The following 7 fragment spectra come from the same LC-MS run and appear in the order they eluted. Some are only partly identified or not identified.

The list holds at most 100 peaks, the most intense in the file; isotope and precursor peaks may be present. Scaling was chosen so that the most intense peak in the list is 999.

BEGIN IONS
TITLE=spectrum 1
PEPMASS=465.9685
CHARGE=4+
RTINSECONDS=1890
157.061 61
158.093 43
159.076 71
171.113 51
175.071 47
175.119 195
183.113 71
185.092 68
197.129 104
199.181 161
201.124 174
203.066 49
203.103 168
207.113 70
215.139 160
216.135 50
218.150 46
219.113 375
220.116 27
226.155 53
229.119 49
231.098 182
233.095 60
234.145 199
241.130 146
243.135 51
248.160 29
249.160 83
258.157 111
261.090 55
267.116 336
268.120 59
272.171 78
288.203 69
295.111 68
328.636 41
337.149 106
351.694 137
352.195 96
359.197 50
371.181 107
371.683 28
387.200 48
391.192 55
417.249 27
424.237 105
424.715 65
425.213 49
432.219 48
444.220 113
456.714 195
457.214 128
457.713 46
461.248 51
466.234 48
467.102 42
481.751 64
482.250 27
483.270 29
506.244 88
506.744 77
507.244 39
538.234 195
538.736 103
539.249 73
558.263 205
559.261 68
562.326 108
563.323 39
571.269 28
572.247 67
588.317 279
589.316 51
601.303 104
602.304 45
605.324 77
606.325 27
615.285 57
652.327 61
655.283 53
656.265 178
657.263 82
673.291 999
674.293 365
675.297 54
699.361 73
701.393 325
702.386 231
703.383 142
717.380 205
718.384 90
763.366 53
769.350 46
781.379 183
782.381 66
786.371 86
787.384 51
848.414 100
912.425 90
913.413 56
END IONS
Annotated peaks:
y2-18 216.135
y2 234.145
b2-17 241.130
b2 258.157
b6-17^2 328.636
b6^2 337.149
a3 359.197
b3 387.200
y6^2 391.192
y7-64^2 424.715
y7-64^2 isotope 425.213
b4 444.220
y7^2 456.714
internal REGN 457.214
y8-64^2 506.244
y8-64^2 isotope 506.744
y8-64^2 2nd isotope 507.244
y8^2 538.234
y8^2 isotope 538.736
b5 558.263
b14^3 572.247
y5 652.327
b6-18 655.283
b6-17 656.265
b6-17 isotope 657.263
b6 673.291
b6 isotope 674.293
b6 2nd isotope 675.297
y6-64 717.380
y6-64 isotope 718.384
y6-18 763.366
b7-17 769.350
y6 781.379
y6 isotope 782.381
b7 786.371
y7-64 848.414
y7 912.425
Call: TREGNDLYMEM(ox)KE(me)SK
P(correct): 70%
Alternative assignments: TREGNDLYMEM(ox)K(me)ESK, probability 15%

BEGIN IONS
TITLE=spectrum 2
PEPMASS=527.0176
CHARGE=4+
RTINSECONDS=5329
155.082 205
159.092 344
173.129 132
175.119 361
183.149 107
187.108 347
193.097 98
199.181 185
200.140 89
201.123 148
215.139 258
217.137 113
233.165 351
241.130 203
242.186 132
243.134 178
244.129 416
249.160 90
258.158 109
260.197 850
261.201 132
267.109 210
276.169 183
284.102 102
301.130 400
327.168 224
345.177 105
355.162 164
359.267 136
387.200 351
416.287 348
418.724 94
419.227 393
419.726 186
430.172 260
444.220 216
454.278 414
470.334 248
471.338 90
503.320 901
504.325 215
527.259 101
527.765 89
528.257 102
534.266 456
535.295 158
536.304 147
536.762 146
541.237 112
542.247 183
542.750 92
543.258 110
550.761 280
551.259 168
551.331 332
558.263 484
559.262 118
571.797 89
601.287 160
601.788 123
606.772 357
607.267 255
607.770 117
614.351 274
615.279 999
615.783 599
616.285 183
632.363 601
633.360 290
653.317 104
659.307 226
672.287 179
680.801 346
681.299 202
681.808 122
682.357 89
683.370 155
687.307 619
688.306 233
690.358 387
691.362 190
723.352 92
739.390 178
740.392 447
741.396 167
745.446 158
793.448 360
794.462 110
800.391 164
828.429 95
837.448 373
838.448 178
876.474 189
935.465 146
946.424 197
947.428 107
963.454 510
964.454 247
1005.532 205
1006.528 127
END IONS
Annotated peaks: no assignments
Call: no confident match

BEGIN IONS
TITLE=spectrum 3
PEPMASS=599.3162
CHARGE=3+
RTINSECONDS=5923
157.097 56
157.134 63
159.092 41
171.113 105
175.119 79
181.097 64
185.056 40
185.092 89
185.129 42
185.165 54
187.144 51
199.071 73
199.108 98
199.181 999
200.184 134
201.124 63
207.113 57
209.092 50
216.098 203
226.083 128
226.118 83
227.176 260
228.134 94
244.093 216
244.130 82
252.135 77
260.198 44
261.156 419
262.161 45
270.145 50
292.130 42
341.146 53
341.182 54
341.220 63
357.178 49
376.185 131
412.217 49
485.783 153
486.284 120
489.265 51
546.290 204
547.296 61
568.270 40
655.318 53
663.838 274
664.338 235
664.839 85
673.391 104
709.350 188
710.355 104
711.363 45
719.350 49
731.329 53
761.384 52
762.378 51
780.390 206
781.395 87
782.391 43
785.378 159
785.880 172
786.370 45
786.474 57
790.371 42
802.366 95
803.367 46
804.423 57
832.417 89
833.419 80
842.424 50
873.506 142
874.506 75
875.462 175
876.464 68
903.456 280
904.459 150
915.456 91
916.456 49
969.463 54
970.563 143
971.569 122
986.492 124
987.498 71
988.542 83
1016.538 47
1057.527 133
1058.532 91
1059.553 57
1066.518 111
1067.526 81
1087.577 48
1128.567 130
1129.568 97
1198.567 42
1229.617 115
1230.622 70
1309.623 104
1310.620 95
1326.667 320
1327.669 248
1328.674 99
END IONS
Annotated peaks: no assignments
Call: not identified

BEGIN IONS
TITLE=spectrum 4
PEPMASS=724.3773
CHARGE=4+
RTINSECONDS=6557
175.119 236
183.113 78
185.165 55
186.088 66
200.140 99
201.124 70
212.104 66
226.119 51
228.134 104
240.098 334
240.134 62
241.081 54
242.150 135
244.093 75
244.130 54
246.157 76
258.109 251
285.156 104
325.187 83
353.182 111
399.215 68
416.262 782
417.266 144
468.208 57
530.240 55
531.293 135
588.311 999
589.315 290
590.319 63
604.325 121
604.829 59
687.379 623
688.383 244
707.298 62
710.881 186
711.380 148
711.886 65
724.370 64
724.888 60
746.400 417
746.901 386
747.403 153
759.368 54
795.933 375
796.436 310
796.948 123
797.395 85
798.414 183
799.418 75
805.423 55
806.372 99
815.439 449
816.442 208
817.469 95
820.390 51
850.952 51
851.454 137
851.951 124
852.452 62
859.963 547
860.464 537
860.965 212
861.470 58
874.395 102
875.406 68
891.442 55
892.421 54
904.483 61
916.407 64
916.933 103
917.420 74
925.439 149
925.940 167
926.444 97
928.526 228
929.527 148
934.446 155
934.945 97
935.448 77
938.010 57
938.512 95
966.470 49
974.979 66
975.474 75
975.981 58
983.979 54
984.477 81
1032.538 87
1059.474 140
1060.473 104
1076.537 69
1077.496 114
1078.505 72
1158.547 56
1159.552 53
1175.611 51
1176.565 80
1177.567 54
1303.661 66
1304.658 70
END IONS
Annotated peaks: no assignments
Call: unidentified

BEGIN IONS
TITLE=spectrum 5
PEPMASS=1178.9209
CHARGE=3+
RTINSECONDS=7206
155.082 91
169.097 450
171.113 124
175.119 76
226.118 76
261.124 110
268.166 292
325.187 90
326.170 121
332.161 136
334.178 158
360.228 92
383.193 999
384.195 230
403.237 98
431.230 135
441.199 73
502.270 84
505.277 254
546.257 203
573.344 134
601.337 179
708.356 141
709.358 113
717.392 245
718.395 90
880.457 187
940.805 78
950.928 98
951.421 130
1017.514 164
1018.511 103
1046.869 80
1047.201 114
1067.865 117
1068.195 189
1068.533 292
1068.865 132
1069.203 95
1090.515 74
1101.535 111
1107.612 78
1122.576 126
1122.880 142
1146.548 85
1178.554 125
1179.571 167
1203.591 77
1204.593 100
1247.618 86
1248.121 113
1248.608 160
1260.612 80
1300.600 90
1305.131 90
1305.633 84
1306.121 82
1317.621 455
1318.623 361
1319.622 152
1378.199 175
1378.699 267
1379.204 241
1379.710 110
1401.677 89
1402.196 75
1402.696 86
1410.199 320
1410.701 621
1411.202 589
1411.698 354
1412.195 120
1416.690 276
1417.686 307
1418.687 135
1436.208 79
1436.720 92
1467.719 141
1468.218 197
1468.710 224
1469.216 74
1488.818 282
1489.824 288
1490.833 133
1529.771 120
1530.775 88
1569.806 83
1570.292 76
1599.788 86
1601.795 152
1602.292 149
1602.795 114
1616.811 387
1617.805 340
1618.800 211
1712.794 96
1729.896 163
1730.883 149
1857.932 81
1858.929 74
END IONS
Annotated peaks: no assignments
Call: none found

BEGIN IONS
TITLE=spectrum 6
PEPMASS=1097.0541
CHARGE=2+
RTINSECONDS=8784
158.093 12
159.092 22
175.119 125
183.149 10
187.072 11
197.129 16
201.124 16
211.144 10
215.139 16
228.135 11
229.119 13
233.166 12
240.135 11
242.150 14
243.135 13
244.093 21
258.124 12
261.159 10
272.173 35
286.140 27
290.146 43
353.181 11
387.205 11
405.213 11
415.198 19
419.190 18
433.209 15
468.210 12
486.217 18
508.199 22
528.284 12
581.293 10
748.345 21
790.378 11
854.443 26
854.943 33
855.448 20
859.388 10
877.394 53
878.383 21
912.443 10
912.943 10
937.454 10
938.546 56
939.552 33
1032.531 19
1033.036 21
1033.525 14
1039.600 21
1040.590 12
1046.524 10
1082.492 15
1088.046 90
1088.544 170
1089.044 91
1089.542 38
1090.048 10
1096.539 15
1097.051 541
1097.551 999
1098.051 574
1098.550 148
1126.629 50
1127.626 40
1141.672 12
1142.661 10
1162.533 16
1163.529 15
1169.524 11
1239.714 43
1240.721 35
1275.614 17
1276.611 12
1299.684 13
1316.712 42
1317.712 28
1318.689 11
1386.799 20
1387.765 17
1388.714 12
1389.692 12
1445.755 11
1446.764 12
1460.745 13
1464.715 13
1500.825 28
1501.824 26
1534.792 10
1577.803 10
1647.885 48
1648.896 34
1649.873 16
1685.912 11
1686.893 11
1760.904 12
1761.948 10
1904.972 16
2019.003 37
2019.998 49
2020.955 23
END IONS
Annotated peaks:
y1-17 158.093
y1 175.119
internal LS 201.124
a2 215.139
internal LD 229.119
internal LQ 242.150
b2 243.135
internal GLD 286.140
y2 290.146
b3-18 353.181
y3 419.190
b4 508.199
y6 748.345
y7-18 859.388
y7 877.394
y18^2 1032.531
y18^2 isotope 1033.036
parent-18^2 1088.046
parent-17^2 1088.544
parent-17^2 isotope 1089.044
parent-17^2 2nd isotope 1089.542
parent-17^2 3rd isotope 1090.048
parent^2 1097.051
parent^2 isotope 1097.551
parent^2 2nd isotope 1098.051
parent^2 3rd isotope 1098.550
y10 1162.533
y10 isotope 1163.529
y11 1275.614
y11 isotope 1276.611
b12-17 1299.684
b12 1316.712
b12 isotope 1317.712
y12 1388.714
b13 1445.755
b13 isotope 1446.764
y15 1685.912
b18 2019.003
b18 isotope 2019.998
Call: ELQDIIAILGLDELSEEDR plus a sodium ion in place of a proton (+21.982 Da), site not determined
P(correct): 90%

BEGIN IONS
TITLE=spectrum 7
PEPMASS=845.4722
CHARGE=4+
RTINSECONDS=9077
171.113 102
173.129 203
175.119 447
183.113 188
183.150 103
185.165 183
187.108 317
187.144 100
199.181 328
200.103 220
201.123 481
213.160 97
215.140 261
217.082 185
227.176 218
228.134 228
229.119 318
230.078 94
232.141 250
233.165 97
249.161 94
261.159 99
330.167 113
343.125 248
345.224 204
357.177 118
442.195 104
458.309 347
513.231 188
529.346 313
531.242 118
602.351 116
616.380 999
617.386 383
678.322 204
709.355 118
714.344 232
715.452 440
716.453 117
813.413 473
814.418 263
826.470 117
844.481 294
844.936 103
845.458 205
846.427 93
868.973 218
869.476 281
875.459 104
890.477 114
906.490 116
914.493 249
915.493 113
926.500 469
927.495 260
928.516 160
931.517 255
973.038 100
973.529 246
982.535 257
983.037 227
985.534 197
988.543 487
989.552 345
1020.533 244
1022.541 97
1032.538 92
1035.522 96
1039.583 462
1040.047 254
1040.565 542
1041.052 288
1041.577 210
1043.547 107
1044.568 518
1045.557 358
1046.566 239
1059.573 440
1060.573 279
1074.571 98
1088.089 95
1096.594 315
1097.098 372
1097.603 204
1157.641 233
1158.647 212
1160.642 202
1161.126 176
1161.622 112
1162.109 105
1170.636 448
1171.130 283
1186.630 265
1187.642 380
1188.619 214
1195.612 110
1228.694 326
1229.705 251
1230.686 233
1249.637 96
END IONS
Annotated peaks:
internal LG 171.113
y1 175.119
internal VL-28 185.165
a2 187.108
internal LL-28 199.181
internal QA 200.103
internal EV-28 201.123
internal VL 213.160
internal SE 217.082
internal LL 227.176
internal NI 228.134
internal EV 229.119
internal DN 230.078
y2 232.141
internal LF-28 233.165
internal LF 261.159
y3 345.224
internal QEV 357.177
y4 458.309
y5 529.346
y6 616.380
y6 isotope 617.386
b6 714.344
y7 715.452
y7 isotope 716.453
b7 813.413
b7 isotope 814.418
y8-18 826.470
y16^2 868.973
y16^2 isotope 869.476
y9-17 914.493
y9-17 isotope 915.493
b8 926.500
b8 isotope 927.495
y9 931.517
b16^2 973.038
y18-18^2 973.529
y18^2 982.535
y18^2 isotope 983.037
y10 988.543
y10 isotope 989.552
b9-17 1022.541
b9 1039.583
y19^2 1040.047
y11 1059.573
y11 isotope 1060.573
y20-17^2 1088.089
y20^2 1096.594
y20^2 isotope 1097.098
y20^2 2nd isotope 1097.603
a10 1158.647
y21-18^2 1161.126
y21-18^2 isotope 1161.622
b10 1186.630
y12 1187.642
Call: DVNKQEVLLFIDNIFRFVQAGSEVSALLGR as its M+1 isotope
P(correct): 80%
Alternative assignments: DINKQDVLLFIDNIFRFVQAGSEVSALLGR as its M+1 isotope, probability 10%

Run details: Digestion of the proteins employed trypsin. Acquisition instrument: Q Exactive.